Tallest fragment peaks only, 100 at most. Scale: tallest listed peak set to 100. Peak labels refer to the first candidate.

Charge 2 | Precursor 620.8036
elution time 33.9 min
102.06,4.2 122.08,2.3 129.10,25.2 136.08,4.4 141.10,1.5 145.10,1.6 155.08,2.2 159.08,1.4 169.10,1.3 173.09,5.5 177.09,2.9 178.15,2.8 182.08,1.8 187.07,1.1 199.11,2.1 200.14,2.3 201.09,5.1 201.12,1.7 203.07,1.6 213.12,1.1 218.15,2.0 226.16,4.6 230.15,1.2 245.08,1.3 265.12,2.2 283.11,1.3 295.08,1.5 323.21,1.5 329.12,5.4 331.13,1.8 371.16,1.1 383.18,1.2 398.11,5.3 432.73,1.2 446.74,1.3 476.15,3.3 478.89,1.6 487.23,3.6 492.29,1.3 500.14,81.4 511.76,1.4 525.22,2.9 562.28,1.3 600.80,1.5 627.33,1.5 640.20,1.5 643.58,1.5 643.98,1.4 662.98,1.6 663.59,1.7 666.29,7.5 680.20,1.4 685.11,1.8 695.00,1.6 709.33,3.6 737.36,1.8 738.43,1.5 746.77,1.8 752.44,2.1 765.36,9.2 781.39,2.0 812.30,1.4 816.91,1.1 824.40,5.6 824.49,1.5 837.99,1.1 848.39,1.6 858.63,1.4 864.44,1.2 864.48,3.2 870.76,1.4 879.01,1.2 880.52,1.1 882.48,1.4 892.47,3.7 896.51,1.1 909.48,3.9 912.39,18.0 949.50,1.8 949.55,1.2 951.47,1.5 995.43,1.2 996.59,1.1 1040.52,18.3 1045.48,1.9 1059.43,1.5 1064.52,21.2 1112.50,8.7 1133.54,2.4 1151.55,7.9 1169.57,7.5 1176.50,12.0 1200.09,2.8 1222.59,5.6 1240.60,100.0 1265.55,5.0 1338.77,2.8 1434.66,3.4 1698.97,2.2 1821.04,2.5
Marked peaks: 177.09 y2 | 781.39 y7 | 909.48 y8 | 1040.52 y9 | 1169.57 y10 | 201.09 b2 | 892.47 b7 | 446.74 b7^2+ | 949.50 b8 | 1064.52 b9 | 1151.55 b10 | 159.08 y2-H2O | 331.13 y4-H2O | 511.76 y9-H2O^2+ | 1133.54 b10-H2O | 173.09 a2 | 864.48 a7 | 1240.60 prec | 102.06 imm(E) | 136.08 imm(Y)
Shortlist: {"AEMKRLYGDSA": "99%"}
Elemental formula: C52H85N15O18S; Monoisotopic mass: 1239.5918 Da; Bonds covered: 8 of 10; Protein: Gem-associated protein 8 (GEMIN8, Q9NWZ8); Location: 199-209; Observed mass: 1239.593 Da

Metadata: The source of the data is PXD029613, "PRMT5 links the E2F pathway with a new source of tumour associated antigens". This one is from Homo sapiens. Conditions of this sample: strain: HCT116; material: colon cancer cells. The peptides under study were measured in the absence of a protease digestion step. Spectra from Orbitrap Fusion Lumos.